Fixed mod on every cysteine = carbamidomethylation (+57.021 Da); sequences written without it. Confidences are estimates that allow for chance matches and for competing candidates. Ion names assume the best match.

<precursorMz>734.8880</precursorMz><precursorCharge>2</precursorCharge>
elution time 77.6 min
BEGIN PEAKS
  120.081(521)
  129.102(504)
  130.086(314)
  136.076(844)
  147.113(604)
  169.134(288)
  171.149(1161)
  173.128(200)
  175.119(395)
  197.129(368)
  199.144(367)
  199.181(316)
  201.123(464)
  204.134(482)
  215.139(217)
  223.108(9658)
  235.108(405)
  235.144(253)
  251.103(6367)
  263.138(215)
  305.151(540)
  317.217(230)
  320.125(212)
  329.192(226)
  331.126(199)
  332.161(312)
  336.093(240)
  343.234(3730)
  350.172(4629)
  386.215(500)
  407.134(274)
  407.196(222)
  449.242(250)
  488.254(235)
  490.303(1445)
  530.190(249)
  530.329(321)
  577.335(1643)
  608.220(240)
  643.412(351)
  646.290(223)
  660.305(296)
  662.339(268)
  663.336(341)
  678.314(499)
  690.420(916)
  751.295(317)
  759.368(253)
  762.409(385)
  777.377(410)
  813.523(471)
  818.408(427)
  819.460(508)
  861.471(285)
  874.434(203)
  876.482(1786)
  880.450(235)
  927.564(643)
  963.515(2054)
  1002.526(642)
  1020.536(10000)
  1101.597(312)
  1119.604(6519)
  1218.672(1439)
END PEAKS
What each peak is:
y1	147.113
y3	343.234
y4	490.303
y5	577.335
y6	690.420
y7	819.460
y8	876.482
y9	963.515
y10	1020.536
y11	1119.604
y12	1218.672
b2	251.103
b3	350.172
b4	449.242
y1-H2O	129.102
y1-NH3	130.086
y10-H2O	1002.526
y11-H2O	1101.597
b3-H2O	332.161
b5-H2O	488.254
b9-H2O	874.434
a2	223.108
int. PV-CO	169.134
int. VV-CO	171.149
int. IS-CO	173.128
int. PV	197.129
int. VV	199.144
int. IS	201.123
int. SF	235.108
int. YV-CO	235.144
int. YV	263.138
int. GSGE	331.126
imm. F	120.081
imm. Y	136.076
Proposed peptide: SYVVGSGEISFPVK
ID confidence: 99%
Precursor error: +0.3 ppm
Explained intensity: 85%
Bonds covered: 11 of 13
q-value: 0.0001
Protein: Outer envelope protein 80 (KIW84_057916, A0A9D4X4X6)
Residues: 614-627
Neutral mass: 1467.761 Da
Residues whose order the peaks leave open: S1-Y2, P12-V13

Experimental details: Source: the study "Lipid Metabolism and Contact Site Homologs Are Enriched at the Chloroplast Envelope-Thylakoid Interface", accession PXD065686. The material is from Lathyrus oleraceus. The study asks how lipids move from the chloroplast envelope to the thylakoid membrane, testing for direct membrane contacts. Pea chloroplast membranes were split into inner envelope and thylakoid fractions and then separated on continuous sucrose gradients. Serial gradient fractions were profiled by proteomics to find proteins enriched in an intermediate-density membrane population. The protease here was trypsin. The spectra were recorded on Orbitrap Eclipse.